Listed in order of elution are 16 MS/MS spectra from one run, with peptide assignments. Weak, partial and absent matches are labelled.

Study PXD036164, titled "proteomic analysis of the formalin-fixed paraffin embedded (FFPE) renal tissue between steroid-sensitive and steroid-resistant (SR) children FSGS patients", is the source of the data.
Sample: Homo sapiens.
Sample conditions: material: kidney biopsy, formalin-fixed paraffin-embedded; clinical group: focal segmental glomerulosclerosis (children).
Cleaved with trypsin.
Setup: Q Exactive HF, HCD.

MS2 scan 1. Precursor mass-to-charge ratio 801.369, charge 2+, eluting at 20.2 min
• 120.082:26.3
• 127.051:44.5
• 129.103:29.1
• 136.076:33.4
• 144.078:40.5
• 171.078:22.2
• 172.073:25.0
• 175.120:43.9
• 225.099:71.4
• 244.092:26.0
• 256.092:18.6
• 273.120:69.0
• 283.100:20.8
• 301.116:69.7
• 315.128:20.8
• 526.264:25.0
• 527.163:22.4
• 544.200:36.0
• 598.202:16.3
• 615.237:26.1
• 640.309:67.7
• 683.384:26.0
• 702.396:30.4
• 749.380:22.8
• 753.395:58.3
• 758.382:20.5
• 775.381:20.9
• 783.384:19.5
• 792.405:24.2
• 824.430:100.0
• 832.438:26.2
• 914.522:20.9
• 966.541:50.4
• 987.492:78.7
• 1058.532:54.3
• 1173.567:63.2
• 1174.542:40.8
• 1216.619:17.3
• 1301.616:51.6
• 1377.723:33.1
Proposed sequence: (+57.02)-NEQDAYAINSYTR
Confidence: 85%
Close rivals: something else - 15%
Formula: C67H100N20O26
Monoisotopic mass: 1600.7118 Da
Protein match: Acetyl-CoA acetyltransferase, mitochondrial (ACAT1, P24752)
Protein positions: 209-221
Peak labels:
m/z 824.43: y7
m/z 987.49: y8
m/z 301.12: b2
m/z 273.12: a2
m/z 640.31: y5
m/z 1173.57: y10
m/z 753.40: y6
m/z 1058.53: y9
m/z 1301.62: y11
m/z 175.12: y1
m/z 144.08: a1
m/z 544.20: b4
m/z 136.08: imm. Y
m/z 615.24: b5
m/z 244.09: int. QD
m/z 526.26: y4
m/z 172.07: b1

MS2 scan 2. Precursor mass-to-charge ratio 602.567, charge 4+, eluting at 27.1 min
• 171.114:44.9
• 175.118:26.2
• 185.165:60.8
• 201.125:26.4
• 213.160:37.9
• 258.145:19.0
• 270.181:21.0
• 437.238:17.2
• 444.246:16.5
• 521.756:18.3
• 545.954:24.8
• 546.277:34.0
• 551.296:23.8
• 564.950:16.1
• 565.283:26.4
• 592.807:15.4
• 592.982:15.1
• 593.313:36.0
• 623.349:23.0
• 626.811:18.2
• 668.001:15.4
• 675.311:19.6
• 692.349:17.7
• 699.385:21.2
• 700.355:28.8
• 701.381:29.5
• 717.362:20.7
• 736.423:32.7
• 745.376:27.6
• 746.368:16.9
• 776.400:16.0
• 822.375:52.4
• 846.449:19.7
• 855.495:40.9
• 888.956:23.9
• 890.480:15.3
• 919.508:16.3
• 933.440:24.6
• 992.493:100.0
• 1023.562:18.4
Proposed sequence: AVAFQNPQTHVIENLH(+57.02)AAAYR
Confidence: 40%
Close rivals: something else - 60%
Peak labels:
m/z 171.11: b2
m/z 745.38: y6
m/z 175.12: y1
m/z 888.96: y15(2+)
m/z 551.30: y5
m/z 717.36: y12-NH3(2+)
m/z 746.37: y19(3+)
m/z 776.40: y13(2+)
m/z 592.98: y15(3+)

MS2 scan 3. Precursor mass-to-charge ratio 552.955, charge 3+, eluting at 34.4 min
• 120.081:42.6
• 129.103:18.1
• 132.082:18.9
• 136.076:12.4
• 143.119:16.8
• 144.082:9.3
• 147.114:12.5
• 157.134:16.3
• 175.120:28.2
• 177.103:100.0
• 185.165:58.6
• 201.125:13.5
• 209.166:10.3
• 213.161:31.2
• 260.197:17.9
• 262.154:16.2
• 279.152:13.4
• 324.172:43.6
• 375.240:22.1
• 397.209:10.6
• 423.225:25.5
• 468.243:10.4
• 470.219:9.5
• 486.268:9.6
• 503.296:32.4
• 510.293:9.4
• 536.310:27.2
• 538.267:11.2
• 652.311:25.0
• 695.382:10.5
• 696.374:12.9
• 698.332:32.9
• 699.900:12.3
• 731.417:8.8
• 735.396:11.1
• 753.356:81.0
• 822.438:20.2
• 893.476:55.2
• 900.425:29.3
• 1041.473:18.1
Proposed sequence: FH(+57.02)QLDIDDLQSIR
Confidence: 40%
Close rivals: (+57.02)-FHQLDIDDLQSIR - 35%; something else - 25%
The peaks do not settle the modification site.
Peak labels, taking the likeliest candidate:
m/z 120.08: imm. F
m/z 698.33: b5
m/z 503.30: y4
m/z 175.12: y1
m/z 375.24: y3
m/z 1041.47: b8
m/z 397.21: b6-H2O(2+)
m/z 486.27: y4-NH3
m/z 470.22: b3
m/z 731.42: y6

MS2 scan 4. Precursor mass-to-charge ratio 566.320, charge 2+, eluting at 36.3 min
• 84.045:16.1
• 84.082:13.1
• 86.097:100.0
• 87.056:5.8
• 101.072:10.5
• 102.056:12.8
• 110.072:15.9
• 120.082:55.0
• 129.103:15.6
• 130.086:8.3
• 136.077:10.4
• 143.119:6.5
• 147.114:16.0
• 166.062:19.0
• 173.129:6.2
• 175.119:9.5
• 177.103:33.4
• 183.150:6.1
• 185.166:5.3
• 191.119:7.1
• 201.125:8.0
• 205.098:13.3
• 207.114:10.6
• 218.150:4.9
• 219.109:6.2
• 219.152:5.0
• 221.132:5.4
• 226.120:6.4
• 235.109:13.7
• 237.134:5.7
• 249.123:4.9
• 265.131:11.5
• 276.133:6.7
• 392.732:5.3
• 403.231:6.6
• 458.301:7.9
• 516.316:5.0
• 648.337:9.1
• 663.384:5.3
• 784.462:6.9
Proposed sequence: (+27.99)-HVVFYPTLK
Confidence: 85%
Close rivals: something else - 15%
Formula: C56H82N12O13
Monoisotopic mass: 1130.6124 Da
Protein match: Chitinase domain-containing protein 1 (CHID1, Q9BWS9)
Protein positions: 353-361
Peak labels:
m/z 86.10: imm. L/I
m/z 120.08: imm. F
m/z 166.06: b1
m/z 147.11: y1
m/z 110.07: imm. H
m/z 129.10: y1-H2O
m/z 84.08: imm. K-NH3
m/z 265.13: b2
m/z 136.08: imm. Y
m/z 130.09: y1-NH3
m/z 458.30: y4
m/z 237.13: a2

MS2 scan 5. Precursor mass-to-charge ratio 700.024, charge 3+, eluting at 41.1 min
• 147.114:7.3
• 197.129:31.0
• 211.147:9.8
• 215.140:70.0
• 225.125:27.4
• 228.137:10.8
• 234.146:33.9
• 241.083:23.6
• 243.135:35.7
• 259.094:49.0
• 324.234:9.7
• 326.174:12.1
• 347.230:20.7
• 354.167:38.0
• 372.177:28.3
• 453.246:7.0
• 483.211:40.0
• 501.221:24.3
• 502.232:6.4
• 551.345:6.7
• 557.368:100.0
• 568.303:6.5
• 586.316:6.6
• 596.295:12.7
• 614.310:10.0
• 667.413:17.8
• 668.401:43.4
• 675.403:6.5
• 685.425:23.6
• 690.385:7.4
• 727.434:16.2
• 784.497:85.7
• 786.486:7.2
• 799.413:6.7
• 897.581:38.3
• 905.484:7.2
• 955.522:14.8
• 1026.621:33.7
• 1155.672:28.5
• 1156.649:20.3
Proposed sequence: ESVNAAFEMTLTEGSK(+14.02)LEK
Confidence: 20%
Close rivals: ESVNAAFEMTLTEGSKLE(+14.02)K - 10%; something else - 70%
The peaks do not settle the modification site.
Peak labels, taking the likeliest candidate:
m/z 483.21: b5-H2O
m/z 501.22: b5
m/z 147.11: y1
m/z 905.48: y8
m/z 453.25: y8(2+)
m/z 799.41: y14(2+)
m/z 675.40: y6

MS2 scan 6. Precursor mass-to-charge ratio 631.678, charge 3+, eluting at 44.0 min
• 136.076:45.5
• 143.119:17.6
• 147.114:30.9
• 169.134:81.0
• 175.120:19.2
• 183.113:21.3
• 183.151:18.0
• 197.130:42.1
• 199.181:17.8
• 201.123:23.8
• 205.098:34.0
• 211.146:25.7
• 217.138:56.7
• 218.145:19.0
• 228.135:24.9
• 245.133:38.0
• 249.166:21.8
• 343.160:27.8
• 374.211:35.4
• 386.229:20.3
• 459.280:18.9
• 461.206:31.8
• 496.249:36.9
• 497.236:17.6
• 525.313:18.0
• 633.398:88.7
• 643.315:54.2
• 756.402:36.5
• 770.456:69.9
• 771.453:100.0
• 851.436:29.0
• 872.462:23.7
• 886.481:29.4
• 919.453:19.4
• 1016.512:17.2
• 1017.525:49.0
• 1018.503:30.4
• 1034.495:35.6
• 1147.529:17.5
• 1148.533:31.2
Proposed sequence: QK(+14.02)LFQEDDEIPLYLK
Confidence: 5%
Close rivals: QKLFQEDDE(+14.02)IPLYLK - 5%; QKLFQEDD(+14.02)EIPLYLK - 5%; QKLFQED(+14.02)DEIPLYLK - 5%; something else - 80%
The peaks do not settle the modification site.
Peak labels, taking the likeliest candidate:
m/z 633.40: y5
m/z 136.08: imm. Y
m/z 147.11: y1
m/z 1018.50: b8
m/z 1147.53: b9

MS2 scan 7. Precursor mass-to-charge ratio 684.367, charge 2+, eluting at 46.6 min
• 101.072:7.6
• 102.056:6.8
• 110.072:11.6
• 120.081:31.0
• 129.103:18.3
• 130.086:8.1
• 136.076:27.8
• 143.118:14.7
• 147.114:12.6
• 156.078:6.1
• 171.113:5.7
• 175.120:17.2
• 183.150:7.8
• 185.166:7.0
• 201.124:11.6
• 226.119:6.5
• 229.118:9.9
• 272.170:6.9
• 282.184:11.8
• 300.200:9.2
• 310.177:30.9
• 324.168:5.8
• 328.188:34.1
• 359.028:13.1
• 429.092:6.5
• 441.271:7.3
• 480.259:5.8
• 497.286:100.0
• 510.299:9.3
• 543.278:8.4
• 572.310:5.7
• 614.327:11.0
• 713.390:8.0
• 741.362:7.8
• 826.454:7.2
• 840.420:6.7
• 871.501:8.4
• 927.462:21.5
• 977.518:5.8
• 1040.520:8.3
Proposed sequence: (+27.99)-LSVISVEDPPQR
Confidence: 85%
Close rivals: something else - 15%
Formula: C59H98N16O21
Monoisotopic mass: 1366.7092 Da
Protein match: Electron transfer flavoprotein subunit beta (ETFB, P38117)
Protein positions: 222-233
Peak labels:
m/z 497.29: y4
m/z 328.19: b3
m/z 310.18: b3-H2O
m/z 927.46: y8
m/z 175.12: y1
m/z 201.12: a2
m/z 229.12: b2
m/z 510.30: b5-H2O
m/z 1040.52: y9
m/z 741.36: y6
m/z 101.07: imm. Q
m/z 441.27: b4
m/z 102.06: imm. E
m/z 840.42: y7
m/z 226.12: int. PQ
m/z 480.26: y4-NH3

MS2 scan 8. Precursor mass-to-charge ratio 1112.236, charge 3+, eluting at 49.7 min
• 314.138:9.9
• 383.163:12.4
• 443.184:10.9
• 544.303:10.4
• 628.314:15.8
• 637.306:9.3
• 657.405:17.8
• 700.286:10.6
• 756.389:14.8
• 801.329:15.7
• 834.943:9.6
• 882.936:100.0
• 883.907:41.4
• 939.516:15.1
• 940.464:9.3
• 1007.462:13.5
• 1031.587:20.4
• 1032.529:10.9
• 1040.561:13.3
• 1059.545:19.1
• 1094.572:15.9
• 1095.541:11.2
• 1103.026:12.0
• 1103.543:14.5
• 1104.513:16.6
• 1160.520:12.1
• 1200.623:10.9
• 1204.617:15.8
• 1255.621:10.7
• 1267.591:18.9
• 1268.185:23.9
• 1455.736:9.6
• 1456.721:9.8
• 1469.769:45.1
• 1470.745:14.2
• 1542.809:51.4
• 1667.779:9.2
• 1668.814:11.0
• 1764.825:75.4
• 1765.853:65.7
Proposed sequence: SPEEGAETPVYLALLPPDAEGPHGQFVSEK(+14.02)R
Confidence: 20%
Close rivals: SPEEGAETPVYLALLPPDAE(+14.02)GPHGQFVSEKR - 10%; SPEEGAETPVYLALLPPDAEGPHGQFVSE(+14.02)KR - 5%; something else - 65%
The peaks do not settle the modification site.
Peak labels, taking the likeliest candidate:
m/z 882.94: y16(2+)
m/z 657.41: int. PVYLAL
m/z 801.33: b8
m/z 1160.52: b11
m/z 443.18: b4
m/z 700.29: b7
m/z 314.14: b3
m/z 1455.74: y13

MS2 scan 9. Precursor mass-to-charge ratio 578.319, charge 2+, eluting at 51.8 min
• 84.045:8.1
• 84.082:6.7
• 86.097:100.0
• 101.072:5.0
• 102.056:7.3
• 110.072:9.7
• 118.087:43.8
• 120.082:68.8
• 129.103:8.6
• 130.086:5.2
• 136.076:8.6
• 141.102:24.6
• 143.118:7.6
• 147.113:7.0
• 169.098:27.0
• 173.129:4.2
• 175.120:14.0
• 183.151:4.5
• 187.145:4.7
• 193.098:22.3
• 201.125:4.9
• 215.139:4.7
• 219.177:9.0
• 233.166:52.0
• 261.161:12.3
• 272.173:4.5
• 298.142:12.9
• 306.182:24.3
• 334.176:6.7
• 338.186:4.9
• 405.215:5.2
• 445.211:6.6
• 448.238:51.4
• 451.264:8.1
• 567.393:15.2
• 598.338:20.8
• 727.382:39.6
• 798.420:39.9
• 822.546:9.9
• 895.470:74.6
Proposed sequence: FLPAEFLYR
Confidence: 99%
Close rivals: n/a
Formula: C58H82N12O13
Monoisotopic mass: 1154.6124 Da
Protein match: Ester hydrolase C11orf54 (C11orf54, Q9H0W9)
Protein positions: 294-302
Peak labels:
m/z 86.10: imm. L/I
m/z 895.47: y7
m/z 120.08: imm. F
m/z 233.17: a2
m/z 448.24: y7(2+)
m/z 798.42: y6
m/z 727.38: y5
m/z 169.10: int. PA
m/z 141.10: int. PA-CO
m/z 598.34: y4
m/z 175.12: y1
m/z 298.14: int. PAE
m/z 261.16: b2
m/z 136.08: imm. Y
m/z 451.26: y3
m/z 84.05: imm. E-H2O
m/z 102.06: imm. E
m/z 445.21: int. PAEF
m/z 338.19: y2

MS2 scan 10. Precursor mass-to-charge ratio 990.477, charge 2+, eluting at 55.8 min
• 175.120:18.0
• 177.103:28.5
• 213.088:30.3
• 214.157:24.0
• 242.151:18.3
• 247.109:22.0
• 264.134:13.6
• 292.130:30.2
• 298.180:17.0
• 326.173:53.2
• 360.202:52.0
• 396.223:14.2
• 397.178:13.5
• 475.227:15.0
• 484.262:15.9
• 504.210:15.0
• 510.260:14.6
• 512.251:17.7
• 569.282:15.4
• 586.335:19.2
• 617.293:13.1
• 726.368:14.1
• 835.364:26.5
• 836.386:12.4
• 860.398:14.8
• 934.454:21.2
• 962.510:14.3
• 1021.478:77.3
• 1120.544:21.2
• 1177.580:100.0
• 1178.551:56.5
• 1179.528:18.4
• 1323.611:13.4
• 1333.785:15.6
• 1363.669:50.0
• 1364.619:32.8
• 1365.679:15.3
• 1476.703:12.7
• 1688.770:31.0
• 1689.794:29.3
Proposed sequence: (+57.02)-FSPDLWGVSVC(+57.02)TVDGQR
Confidence: 75%
Close rivals: something else - 25%
Peak labels:
m/z 1177.58: y11
m/z 1021.48: y9
m/z 326.17: int. PDL
m/z 360.20: y3
m/z 1363.67: y12
m/z 213.09: int. PD
m/z 292.13: b2
m/z 177.10: a1
m/z 835.36: y7
m/z 1120.54: y10
m/z 934.45: y8
m/z 175.12: y1
m/z 512.25: int. PDLW
m/z 475.23: y4
m/z 504.21: b4
m/z 860.40: b7
m/z 264.13: a2
m/z 617.29: b5
m/z 836.39: y15-NH3(2+)

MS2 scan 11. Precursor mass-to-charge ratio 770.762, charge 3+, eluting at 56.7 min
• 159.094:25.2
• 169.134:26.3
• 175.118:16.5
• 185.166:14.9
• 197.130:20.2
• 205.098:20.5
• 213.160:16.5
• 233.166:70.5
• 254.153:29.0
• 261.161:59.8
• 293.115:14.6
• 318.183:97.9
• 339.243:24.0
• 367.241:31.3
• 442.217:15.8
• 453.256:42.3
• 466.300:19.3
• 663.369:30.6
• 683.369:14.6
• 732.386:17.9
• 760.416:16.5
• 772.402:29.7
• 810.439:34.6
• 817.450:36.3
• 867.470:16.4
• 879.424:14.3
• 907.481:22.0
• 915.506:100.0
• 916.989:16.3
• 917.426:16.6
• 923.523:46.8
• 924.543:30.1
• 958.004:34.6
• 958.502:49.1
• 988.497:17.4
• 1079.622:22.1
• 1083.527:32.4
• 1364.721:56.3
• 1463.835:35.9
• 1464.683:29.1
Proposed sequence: IFGYPVGIVGNNGVLFSESAK(+14.02)K
Confidence: 25%
Close rivals: IFGYPVGIVGNNGVLFSE(+14.02)SAKK - 10%; something else - 65%
The peaks do not settle the modification site.
Peak labels, taking the likeliest candidate:
m/z 915.51: y18(2+)
m/z 318.18: b3
m/z 233.17: a2
m/z 261.16: b2
m/z 1364.72: y13
m/z 923.52: y8
m/z 453.26: y8-H2O(2+)
m/z 817.45: y16(2+)
m/z 810.44: y7
m/z 663.37: y6
m/z 254.15: int. PVG
m/z 169.13: int. PV-CO
m/z 1079.62: y10
m/z 205.10: int. FG
m/z 197.13: int. PV
m/z 213.16: int. IV
m/z 185.17: int. IV-CO

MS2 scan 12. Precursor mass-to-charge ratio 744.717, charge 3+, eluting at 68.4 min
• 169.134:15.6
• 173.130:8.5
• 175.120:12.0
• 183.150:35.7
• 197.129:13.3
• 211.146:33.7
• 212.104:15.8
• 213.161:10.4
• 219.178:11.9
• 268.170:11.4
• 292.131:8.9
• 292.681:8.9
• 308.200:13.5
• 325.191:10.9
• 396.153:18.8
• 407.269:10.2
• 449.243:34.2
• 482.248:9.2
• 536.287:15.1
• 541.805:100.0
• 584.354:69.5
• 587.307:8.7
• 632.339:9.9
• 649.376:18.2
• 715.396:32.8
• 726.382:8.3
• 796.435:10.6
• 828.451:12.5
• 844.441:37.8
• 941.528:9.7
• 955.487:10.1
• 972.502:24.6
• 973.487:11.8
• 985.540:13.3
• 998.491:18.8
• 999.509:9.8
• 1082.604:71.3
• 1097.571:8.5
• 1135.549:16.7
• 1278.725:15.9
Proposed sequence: PNPNLLFSDVYQEMPAQLR
Confidence: 99%
Close rivals: n/a
Formula: C100H154N26O30S
Monoisotopic mass: 2231.1045 Da
Protein match: 2-oxoisovalerate dehydrogenase subunit alpha, mitochondrial (BCKDHA, P12694)
Protein positions: 403-421
Peak labels:
m/z 584.35: y5
m/z 844.44: y7
m/z 715.40: y6
m/z 972.50: y8
m/z 998.49: b9
m/z 649.38: b6
m/z 212.10: b2
m/z 536.29: b5
m/z 175.12: y1
m/z 325.19: int. PNL
m/z 796.44: b7
m/z 632.34: b6-NH3
m/z 292.13: b3-NH3
m/z 292.68: y5(2+)
m/z 1097.57: b10

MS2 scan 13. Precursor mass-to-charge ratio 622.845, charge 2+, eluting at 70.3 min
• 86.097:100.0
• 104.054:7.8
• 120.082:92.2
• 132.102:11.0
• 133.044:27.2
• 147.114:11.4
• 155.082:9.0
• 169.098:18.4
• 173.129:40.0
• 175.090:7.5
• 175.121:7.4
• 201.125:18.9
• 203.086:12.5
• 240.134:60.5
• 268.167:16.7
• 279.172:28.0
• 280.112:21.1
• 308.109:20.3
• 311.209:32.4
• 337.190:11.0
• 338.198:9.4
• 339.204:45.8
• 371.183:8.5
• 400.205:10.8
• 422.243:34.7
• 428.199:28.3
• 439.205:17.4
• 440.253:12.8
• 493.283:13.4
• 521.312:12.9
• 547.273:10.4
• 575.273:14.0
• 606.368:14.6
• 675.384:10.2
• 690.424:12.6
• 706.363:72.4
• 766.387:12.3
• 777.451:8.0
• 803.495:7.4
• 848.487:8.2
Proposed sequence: TVPAAVPGIC(+57.02)FL
Confidence: 99%
Close rivals: n/a
Formula: C58H93N13O15S
Monoisotopic mass: 1243.6635 Da
Protein match: Fructose-bisphosphate aldolase B (ALDOB, P05062)
Protein positions: 260-271
Peak labels:
m/z 86.10: imm. L/I
m/z 120.08: imm. F
m/z 706.36: y6
m/z 240.13: int. PAA
m/z 339.20: int. VPAA
m/z 173.13: a2
m/z 422.24: b5-H2O
m/z 428.20: int. PGIC(+57.02)
m/z 279.17: y2
m/z 133.04: imm. C(cam)
m/z 280.11: int. C(+57.02)F-CO
m/z 308.11: int. C(+57.02)F
m/z 201.13: b2
m/z 169.10: int. PA
m/z 439.21: y3
m/z 268.17: int. VPA
m/z 493.28: int. PAAVPG
m/z 521.31: b6-H2O
m/z 440.25: b5
m/z 132.10: y1
m/z 675.38: b8-H2O
m/z 155.08: int. PG

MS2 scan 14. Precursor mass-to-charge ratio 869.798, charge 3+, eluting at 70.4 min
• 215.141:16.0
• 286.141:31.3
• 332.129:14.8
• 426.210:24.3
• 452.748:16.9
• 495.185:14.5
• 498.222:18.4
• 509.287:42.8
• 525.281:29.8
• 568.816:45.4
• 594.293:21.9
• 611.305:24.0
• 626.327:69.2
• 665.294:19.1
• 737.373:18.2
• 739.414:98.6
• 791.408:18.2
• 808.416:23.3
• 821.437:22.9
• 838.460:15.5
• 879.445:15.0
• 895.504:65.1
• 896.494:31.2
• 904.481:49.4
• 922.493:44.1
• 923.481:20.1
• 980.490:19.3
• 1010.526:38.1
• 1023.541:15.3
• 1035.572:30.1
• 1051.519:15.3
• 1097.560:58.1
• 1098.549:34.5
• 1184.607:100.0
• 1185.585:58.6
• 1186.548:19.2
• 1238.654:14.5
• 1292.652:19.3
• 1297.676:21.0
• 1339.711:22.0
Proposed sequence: IPADVDPLTITSSLSSDGVLTVN(-17.03)GPR
Confidence: 70%
Close rivals: something else - 30%
Peak labels:
m/z 1184.61: y12
m/z 739.41: y7
m/z 626.33: y6
m/z 895.50: y9
m/z 1097.56: y11
m/z 904.48: b9-H2O
m/z 922.49: b9
m/z 1010.53: y10
m/z 286.14: int. ADV
m/z 1035.57: b10
m/z 525.28: y5
m/z 426.21: y4
m/z 611.31: b6
m/z 821.44: b8
m/z 1297.68: y13
m/z 498.22: int. PADVD
m/z 215.14: int. LT

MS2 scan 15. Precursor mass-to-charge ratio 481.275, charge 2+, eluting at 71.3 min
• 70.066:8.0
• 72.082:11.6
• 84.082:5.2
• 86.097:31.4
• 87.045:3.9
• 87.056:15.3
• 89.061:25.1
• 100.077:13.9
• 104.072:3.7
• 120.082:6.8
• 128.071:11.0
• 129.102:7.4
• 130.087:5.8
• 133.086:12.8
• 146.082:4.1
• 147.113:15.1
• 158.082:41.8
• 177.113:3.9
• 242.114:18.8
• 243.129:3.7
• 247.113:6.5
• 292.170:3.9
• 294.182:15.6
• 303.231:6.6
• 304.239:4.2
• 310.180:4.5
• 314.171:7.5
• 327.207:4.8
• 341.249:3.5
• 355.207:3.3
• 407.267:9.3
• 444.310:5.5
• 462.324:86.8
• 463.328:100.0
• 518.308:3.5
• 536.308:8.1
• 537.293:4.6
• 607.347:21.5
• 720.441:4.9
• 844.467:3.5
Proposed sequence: (+27.99)-VNLAELFK
Confidence: 90%
Close rivals: n/a
Formula: C45H72N10O13
Monoisotopic mass: 960.5280 Da
Protein match: Peroxiredoxin-5, mitochondrial (PRDX5, P30044)
Protein positions: 76-83
Peak labels:
m/z 86.10: imm. L/I
m/z 607.35: y5
m/z 242.11: b2
m/z 294.18: y2
m/z 87.06: imm. N
m/z 147.11: y1
m/z 100.08: a1
m/z 72.08: imm. V
m/z 128.07: b1
m/z 407.27: y3
m/z 536.31: y4
m/z 314.17: int. LAE
m/z 129.10: y1-H2O
m/z 120.08: imm. F
m/z 130.09: y1-NH3
m/z 84.08: imm. K-NH3
m/z 327.21: a3

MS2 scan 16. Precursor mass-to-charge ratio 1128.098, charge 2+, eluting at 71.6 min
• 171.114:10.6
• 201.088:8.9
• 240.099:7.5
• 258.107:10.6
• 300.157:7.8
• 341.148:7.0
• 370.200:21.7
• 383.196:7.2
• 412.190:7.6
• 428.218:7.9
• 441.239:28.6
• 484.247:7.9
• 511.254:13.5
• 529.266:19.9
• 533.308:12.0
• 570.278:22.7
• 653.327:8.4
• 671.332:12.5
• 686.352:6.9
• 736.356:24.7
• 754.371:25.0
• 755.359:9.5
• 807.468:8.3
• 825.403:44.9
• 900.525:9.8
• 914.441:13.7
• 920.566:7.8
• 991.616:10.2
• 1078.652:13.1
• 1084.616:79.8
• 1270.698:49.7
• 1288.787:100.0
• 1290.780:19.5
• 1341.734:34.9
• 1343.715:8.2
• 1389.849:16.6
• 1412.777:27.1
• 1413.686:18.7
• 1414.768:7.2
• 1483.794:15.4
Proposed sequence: (+27.99)-LIDAETTAAAWPNVAAVSITGR
Confidence: 40%
Close rivals: something else - 60%
Peak labels:
m/z 1084.62: y11
m/z 1270.70: y12
m/z 825.40: b8-H2O
m/z 1341.73: y13
m/z 441.24: b4
m/z 1412.78: y14
m/z 754.37: b7-H2O
m/z 570.28: b5
m/z 370.20: b3
m/z 1483.79: y15
m/z 914.44: b9
m/z 671.33: b6
m/z 533.31: y5
m/z 171.11: int. VA
m/z 201.09: int. AE
m/z 653.33: b6-H2O
m/z 300.16: int. IDA